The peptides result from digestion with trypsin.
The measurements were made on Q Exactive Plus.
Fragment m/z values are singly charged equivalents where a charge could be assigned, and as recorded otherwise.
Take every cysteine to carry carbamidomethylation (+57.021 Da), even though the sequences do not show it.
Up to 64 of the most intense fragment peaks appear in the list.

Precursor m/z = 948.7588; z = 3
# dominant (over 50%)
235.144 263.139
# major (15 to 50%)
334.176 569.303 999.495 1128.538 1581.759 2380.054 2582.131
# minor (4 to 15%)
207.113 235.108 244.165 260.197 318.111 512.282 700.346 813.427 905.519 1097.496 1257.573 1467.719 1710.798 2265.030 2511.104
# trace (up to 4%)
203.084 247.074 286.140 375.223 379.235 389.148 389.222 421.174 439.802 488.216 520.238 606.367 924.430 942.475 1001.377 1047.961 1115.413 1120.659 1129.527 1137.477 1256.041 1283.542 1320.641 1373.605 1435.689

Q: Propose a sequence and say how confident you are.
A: VYAMDAVCSHEGGPLEEGELMGHDLK
Confidence: 99%
Alternative assignments: none

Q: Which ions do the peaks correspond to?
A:
- internal AM, 203.084
- internal YA-CO, 207.113
- internal YA, 235.108
- a2, 235.144
- internal MD, 247.074
- y2, 260.197
- b2, 263.139
- internal DAV, 286.140
- internal AMD, 318.111
- b3, 334.176
- y3, 375.223
- internal AMDA, 389.148
- y4, 512.282
- y5, 569.303
- y6, 700.346
- y7, 813.427
- y17(2+), 924.430
- y8, 942.475
- y9, 999.495
- y19(2+), 1047.961
- y20(2+), 1097.496
- y10, 1128.538
- y23(2+), 1256.041
- y11, 1257.573
- y13, 1467.719
- y15, 1581.759
- y16, 1710.798
- y21, 2265.030
- y22, 2380.054
- y23, 2511.104
- y24, 2582.131

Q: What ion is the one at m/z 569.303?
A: At m/z 569.303 the ion is y5, which denotes the last 5 residues (GHDLK), charge 1+.